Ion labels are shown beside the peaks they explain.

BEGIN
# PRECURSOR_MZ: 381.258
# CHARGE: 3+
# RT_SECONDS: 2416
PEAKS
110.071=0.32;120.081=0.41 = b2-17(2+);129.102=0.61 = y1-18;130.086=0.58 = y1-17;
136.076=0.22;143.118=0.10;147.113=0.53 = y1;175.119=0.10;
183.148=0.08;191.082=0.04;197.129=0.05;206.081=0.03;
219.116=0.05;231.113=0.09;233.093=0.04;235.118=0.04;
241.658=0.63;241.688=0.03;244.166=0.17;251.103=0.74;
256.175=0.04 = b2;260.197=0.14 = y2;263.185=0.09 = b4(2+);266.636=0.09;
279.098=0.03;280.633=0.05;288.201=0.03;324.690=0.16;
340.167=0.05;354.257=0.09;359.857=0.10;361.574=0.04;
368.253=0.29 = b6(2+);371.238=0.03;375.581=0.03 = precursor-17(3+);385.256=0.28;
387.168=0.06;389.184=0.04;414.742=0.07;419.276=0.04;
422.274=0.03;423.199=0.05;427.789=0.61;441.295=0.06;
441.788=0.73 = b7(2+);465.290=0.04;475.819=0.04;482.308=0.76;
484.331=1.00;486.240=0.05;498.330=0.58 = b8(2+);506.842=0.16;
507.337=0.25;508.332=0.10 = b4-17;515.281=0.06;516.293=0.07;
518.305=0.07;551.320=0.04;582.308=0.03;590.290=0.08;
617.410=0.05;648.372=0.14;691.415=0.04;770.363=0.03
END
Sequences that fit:
* RVIRPLFLK: 65%
* RVIRPIFLK: 35%
Leucine and isoleucine cannot be told apart here.
Neutral mass: 1140.752 Da

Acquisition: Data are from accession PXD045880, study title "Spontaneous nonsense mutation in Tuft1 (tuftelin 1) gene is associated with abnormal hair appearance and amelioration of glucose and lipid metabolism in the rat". Source species: Rattus norvegicus. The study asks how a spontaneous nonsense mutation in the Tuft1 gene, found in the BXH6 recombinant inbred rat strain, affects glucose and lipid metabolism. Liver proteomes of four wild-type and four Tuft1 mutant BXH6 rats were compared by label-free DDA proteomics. Conditions of this sample: strain: BXH6 recombinant inbred; material: liver; genotype: Tuft1 nonsense mutant. The digesting enzyme was trypsin. Instrument used: Orbitrap Exploris 480. Fragmentation used: HCD.